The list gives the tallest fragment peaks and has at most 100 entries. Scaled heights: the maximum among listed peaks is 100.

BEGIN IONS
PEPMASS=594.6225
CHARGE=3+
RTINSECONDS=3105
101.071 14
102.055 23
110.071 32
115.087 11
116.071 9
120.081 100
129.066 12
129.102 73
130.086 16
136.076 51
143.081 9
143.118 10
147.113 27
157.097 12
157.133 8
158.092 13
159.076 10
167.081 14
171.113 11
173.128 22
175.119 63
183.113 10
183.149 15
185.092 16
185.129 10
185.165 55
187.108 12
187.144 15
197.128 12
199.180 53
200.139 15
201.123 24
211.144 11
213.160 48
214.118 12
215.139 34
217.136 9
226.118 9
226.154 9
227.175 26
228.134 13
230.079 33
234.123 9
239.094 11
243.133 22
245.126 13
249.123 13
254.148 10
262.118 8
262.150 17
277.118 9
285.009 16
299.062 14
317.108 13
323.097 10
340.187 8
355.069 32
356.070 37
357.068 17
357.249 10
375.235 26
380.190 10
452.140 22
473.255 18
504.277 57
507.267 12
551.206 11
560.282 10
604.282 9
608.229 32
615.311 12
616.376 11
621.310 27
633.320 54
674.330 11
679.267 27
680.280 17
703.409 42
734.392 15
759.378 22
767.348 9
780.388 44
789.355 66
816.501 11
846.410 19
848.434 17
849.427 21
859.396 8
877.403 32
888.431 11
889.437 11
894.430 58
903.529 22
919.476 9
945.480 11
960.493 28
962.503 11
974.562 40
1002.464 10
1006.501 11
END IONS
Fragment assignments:
| m/z | ion |
|---|---|
| 175.119 | y1 |
| 262.150 | y2 |
| 375.235 | y3 |
| 504.277 | y4 |
| 633.320 | y5 |
| 780.388 | y6 |
| 894.430 | y7 |
| 473.255 | b4 |
| 560.282 | b5 |
| 674.330 | b6 |
| 789.355 | b7 |
| 888.431 | b8 |
| 1002.464 | b9 |
| 158.092 | y1-NH3 |
| 245.126 | y2-NH3 |
| 615.311 | y5-H2O |
| 877.403 | y7-NH3 |
| 317.108 | int(SND) |
| 102.055 | imm. E |
| 120.081 | imm. F |
| 889.437 | b8 13C |
Match: KMNVSNDVNFEELSR
Chance of being right: 0.99
Mods: none | Error: +2.4 ppm | From protein: Tat-binding protein-1 (Rpt5, Q9XZC3) | Residues: 364-378 | Protein's organism: Drosophila melanogaster | Residues the ladder does not order: K1-V4

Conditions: Species of origin: Drosophila melanogaster. The proteins underwent trypsin digestion. Mass spectrometer Q Exactive, fragmentation HCD.